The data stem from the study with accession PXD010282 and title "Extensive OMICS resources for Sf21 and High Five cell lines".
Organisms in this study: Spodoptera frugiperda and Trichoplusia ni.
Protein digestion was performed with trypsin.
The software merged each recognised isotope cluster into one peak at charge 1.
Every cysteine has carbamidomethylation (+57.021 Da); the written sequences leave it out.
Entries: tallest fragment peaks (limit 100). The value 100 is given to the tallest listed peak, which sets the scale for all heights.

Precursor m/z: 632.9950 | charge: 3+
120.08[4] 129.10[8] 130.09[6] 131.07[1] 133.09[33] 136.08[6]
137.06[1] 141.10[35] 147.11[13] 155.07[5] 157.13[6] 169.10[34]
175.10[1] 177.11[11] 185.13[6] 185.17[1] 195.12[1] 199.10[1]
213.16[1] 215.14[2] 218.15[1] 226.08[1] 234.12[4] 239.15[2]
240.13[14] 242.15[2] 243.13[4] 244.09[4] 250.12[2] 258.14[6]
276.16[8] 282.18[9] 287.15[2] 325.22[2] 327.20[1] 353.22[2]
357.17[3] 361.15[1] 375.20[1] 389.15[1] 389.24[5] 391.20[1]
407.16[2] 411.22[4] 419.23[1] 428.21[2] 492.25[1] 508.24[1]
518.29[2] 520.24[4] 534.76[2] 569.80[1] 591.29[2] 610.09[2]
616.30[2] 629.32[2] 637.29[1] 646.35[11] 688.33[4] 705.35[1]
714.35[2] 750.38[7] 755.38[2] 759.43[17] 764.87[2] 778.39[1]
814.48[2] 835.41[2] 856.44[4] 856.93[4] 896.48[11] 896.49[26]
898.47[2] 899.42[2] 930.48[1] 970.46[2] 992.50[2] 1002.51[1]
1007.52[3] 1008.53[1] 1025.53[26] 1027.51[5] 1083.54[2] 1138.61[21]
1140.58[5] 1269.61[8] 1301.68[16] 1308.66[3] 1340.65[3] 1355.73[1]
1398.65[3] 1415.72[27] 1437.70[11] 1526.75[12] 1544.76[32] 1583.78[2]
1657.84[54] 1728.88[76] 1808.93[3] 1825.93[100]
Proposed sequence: APALENYLEHLQELEK (almost certain)
Elemental formula: C85H133N21O28 | Mass error: +0.1 ppm | Share of listed intensity explained: 77% | Backbone bonds with an ion: 15 of 15 | Taxon: Trichoplusia ni | Measured neutral mass: 1895.963 Da | Order taken from the database: none
Fragment assignments:
| m/z | ion |
|---|---|
| 129.10 | y1-H2O |
| 130.09 | y1-NH3 |
| 136.08 | Y immonium |
| 141.10 | a2 |
| 147.11 | y1 |
| 157.13 | internal AL-CO |
| 169.10 | b2 |
| 185.13 | internal AL |
| 195.12 | y3(2+) |
| 215.14 | internal LE-CO |
| 226.08 | internal EN-H2O |
| 240.13 | b3 |
| 242.15 | internal LQ |
| 243.13 | internal LE |
| 244.09 | internal EN |
| 258.14 | y2-H2O |
| 276.16 | y2 |
| 325.22 | a4 |
| 353.22 | b4 |
| 357.17 | internal LEN |
| 389.15 | internal ENY-H2O |
| 389.24 | y3 |
| 391.20 | internal NYL |
| 407.16 | internal ENY |
| 411.22 | internal PALE |
| 428.21 | internal ALEN |
| 518.29 | y4 |
| 520.24 | internal LENY |
| 569.80 | y9(2+) |
| 629.32 | y5-NH3 |
| 646.35 | y5 |
| 688.33 | internal PALENY |
| 759.43 | y6 |
| 856.44 | y14-NH3(2+) |
| 896.49 | y7 |
| 1007.52 | y8-H2O |
| 1025.53 | y8 |
| 1138.61 | y9 |
| 1301.68 | y10 |
| 1415.72 | y11 |
| 1526.75 | y12-H2O |
| 1544.76 | y12 |
| 1657.84 | y13 |
| 1728.88 | y14 |
| 1825.93 | y15 |